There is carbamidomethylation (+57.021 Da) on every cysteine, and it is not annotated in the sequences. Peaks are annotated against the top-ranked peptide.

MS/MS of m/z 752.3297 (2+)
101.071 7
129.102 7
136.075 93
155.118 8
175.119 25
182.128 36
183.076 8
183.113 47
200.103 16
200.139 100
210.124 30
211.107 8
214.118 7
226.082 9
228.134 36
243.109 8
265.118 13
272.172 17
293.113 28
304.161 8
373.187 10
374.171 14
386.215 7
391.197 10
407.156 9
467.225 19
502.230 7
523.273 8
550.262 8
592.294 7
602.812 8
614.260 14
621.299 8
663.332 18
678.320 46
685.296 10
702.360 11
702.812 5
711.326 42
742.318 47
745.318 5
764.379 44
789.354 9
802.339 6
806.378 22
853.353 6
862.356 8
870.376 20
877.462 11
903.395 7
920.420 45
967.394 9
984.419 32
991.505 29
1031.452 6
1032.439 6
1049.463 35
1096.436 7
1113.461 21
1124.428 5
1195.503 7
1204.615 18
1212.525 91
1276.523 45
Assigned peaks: y1 = 175.12, y2 = 304.16, y3 = 467.23, y4 = 614.26, y5 = 685.30, y6 = 742.32, y7 = 870.38, y8 = 984.42, y9 = 1113.46, y10 = 1276.52, b2 = 228.13, b3 = 391.20, y4-CH4SO = 550.26, y5-CH4SO = 621.30, y6-CH4SO = 678.32, y7-CH4SO = 806.38, y7-NH3 = 853.35, y8-CH4SO = 920.42, y8-NH3 = 967.39, y9-CH4SO = 1049.46, y9-NH3 = 1096.44, y10-CH4SO = 1212.53, b2-H2O = 210.12, b2-NH3 = 211.11, b3-H2O = 373.19, b3-NH3 = 374.17, b4-H2O = 502.23, b6-NH3 = 745.32, b7-NH3 = 802.34, a1 = 101.07, a2 = 200.14, NQ internal = 243.11, YE-CO internal = 265.12, YE internal = 293.11, YEN internal = 407.16, Imm-Y = 136.08
Sequences that fit:
  QVYENQGAM(ox)YER 99%
Calculated monoisotopic mass: 1502.6460 Da; Error: -0.8 ppm; Explained intensity: 69%; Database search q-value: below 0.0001; Protein: Protein translocase subunit SecA (secA, A0A0T7APW0); Location: 923-934; Measured neutral mass: 1502.645 Da; Order taken from the database: Q1-V2

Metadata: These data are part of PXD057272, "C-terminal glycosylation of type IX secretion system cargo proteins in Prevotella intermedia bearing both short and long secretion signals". This sample is of Prevotella intermedia ATCC 25611 = DSM 20706 origin. Proteolysis was carried out with trypsin. Instrument = Orbitrap Fusion Lumos.